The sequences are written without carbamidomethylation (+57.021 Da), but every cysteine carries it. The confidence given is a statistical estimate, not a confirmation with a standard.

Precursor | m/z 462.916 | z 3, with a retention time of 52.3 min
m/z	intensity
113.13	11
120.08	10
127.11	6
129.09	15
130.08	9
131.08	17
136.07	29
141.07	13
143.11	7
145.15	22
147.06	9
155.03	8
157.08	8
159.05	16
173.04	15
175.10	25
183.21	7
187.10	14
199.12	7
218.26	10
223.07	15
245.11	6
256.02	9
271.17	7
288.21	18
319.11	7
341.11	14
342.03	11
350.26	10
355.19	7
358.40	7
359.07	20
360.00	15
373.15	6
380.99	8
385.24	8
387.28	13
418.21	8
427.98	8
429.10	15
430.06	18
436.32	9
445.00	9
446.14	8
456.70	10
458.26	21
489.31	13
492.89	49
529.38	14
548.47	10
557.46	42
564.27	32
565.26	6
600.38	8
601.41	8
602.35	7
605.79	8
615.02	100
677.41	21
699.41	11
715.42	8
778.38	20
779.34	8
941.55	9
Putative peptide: GTDEIRDAAAVLR
ID confidence: 0.99
Molecular formula: C57H99N19O21
Matched intensity: 43%
Bond coverage: 11 of 12
Protein: Phosphate acyltransferase (plsX, A0ABU5LQW8)
Location: 192-204
Neutral mass: 1385.726 Da
Stretches of unproven order: G1-T2
Assignments:
131.08,a2
141.07,b2-H2O
157.08,y1-H2O
159.05,b2
175.10,y1
271.17,y2-NH3
288.21,y2
358.40,y7(2+)
387.28,y3
436.32,y8(2+)
458.26,y4
492.89,y9(2+)
529.38,y5
548.47,y10-H2O(2+)
557.46,y10(2+)
600.38,y6
605.79,y11-H2O(2+)
615.02,y11(2+)
715.42,y7

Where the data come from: Species in the dataset: Rhizobium sp. Leaf68 and Sphingomonas sp. Leaf257. enzyme=trypsin. Instrument: Orbitrap Fusion (fragmentation by HCD). Expect fragment mass errors of up to 0.5 m/z.